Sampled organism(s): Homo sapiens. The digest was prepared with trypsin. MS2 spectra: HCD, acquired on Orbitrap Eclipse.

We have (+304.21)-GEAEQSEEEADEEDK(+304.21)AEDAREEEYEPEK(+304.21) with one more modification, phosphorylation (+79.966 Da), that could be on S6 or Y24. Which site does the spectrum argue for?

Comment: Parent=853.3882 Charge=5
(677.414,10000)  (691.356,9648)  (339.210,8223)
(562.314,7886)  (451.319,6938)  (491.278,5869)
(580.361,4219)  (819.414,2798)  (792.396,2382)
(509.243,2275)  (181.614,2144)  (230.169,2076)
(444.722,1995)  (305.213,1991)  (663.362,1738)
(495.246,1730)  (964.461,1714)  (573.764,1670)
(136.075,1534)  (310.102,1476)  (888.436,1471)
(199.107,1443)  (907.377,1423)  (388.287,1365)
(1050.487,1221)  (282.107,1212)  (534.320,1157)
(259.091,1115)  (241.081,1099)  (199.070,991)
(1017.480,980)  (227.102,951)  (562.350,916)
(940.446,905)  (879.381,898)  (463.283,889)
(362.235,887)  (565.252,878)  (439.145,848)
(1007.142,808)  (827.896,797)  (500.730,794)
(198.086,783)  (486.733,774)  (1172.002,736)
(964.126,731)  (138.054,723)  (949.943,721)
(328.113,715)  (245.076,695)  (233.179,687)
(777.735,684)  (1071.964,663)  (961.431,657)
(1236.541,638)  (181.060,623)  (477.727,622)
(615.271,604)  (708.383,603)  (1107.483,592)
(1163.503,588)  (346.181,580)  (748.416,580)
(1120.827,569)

The modification sits at S6, so the peptide is (+304.21)-GEAEQS(+79.97)EEEADEEDK(+304.21)AEDAREEEYEPEK(+304.21). The site that agrees with y10(2+) at 792.396, y18(3+) at 940.446 and y20(3+) at 1007.142 is S6 and not Y24.

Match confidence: 99%
Identified fragments: imm. Y at 136.075, internal EP-28 at 199.107, internal EP at 227.102, internal EE-18 at 241.081, internal DE at 245.076, internal EE at 259.091, cleaved tag at 305.213, y3(2+) at 339.210, b1 at 362.235, y1 at 451.319, a2 at 463.283, b2 at 491.278, a3 at 534.320, b3 at 562.314, y2-18 at 562.350, y2 at 580.361, a4 at 663.362, y3 at 677.414, b4 at 691.356, internal EDK(+304.21)A at 748.416, y14(3+) at 777.735, y10(2+) at 792.396, b5 at 819.414, b6-98 at 888.436, y18(3+) at 940.446, y13(2+) at 949.943, y19(3+) at 964.126, y19(3+) M+1 at 964.461, y20(3+) at 1007.142, b7-98 at 1017.480